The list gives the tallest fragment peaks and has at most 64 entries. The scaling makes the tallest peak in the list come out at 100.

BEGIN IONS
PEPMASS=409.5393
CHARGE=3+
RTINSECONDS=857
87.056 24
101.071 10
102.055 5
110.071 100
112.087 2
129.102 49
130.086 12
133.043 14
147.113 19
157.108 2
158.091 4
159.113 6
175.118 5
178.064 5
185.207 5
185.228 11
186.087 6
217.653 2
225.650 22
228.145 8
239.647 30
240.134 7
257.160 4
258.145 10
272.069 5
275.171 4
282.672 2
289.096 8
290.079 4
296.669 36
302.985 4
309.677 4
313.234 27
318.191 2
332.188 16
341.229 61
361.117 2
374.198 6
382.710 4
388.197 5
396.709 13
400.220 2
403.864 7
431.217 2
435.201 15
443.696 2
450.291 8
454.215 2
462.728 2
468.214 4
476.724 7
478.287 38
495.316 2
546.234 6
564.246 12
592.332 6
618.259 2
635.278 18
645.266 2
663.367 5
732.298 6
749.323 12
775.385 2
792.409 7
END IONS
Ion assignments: 87.056 immonium N, 101.071 immonium Q, 102.055 immonium E, 110.071 immonium H, 112.087 immonium R-NH3, 129.102 y1-H2O, 130.086 y1-NH3, 133.043 immonium C(cam), 147.113 y1, 158.091 internal-NA-CO, 186.087 internal-NA, 228.145 b2, 239.647 b4^2, 257.160 y2-H2O, 258.145 y2-NH3, 272.069 internal-EC(cam)-H2O, 275.171 y2, 289.096 internal-C(cam)Q, 290.079 internal-EC(cam), 296.669 b5^2, 313.234 a3, 332.188 b6^2, 341.229 b3, 361.117 internal-AEC(cam), 388.197 b7-NH3^2, 396.709 b7^2, 403.864 precursor-NH3^3, 435.201 y3, 443.696 y7^2, 450.291 a4, 468.214 b8-NH3^2, 476.724 b8^2, 478.287 b4, 546.234 y4-H2O, 564.246 y4, 592.332 b5, 618.259 y5-NH3, 635.278 y5, 663.367 b6, 732.298 y6-NH3, 749.323 y6, 775.385 b7-NH3, 792.409 b7
Likeliest peptide: RALHNAEC(cam)QK [99%]
Modified residues: carbamidomethylation on C8; Calculated monoisotopic mass: 1225.5986 Da; Cleavages seen: 8 of 9; From protein: Pleiotrophin (PTN, P21246); Protein's organism: Homo sapiens; Precursor neutral mass: 1225.596 Da; Order not fixed by the main ion series: R1-A2

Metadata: The sample is from Homo sapiens. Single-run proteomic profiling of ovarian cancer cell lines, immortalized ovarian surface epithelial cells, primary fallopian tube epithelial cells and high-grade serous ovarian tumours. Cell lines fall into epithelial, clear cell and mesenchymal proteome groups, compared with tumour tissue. Sample conditions: material: high-grade serous ovarian tumour tissue; clinical group: high-grade serous ovarian cancer. Peptides were generated by digestion with trypsin. Peptide fragmentation: HCD.